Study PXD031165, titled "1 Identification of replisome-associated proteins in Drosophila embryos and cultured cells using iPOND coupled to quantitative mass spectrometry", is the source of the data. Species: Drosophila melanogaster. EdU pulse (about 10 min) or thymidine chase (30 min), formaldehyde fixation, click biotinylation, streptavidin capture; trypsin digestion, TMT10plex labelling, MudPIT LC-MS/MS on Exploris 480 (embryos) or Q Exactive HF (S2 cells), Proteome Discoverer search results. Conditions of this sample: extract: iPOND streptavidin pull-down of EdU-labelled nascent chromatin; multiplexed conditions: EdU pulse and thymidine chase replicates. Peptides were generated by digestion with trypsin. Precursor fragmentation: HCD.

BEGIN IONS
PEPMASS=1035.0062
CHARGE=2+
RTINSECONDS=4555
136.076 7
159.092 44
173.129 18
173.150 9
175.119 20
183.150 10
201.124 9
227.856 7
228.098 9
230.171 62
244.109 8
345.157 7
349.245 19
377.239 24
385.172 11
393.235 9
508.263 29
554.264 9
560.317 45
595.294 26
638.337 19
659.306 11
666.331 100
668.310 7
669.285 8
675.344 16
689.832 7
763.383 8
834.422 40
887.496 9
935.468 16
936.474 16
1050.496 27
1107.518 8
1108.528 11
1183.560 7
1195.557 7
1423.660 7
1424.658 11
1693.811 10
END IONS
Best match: (+229.16)-YDSAPATDGSGTALGWTVA
Confidence: very high, 99%
Modified residues: a TMT 6/10/11-plex tag on the N-terminus; Chemical formula: C88[13C]4H138N21[15N]O32; Matched intensity: 68%; Cleavages seen: 10 of 18; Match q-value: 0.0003; From protein: Streptavidin (P22629); Location: 84-102; Organism: Streptomyces avidinii; Neutral mass: 2067.998 Da; Stretches of unproven order: S10-A13, L14-A19
Peak annotations: Y immonium at 136.076 | W immonium at 159.092 | int(TV-CO) at 173.129 | int(TV) at 201.124 | tag ion at 230.171 | int(GW) at 244.109 | int(GWT) at 345.157 | int(PATD) at 385.172 | b1 at 393.235 | b2 at 508.263 | b3 at 595.294 | a4 at 638.337 | b4 at 666.331 | b5 at 763.383 | b6 at 834.422 | b7 at 935.468 | b7 M+1 at 936.474 | b8 at 1050.496 | b9 at 1107.518 | b9 M+1 at 1108.528 | b13 at 1423.660 | b13 M+1 at 1424.658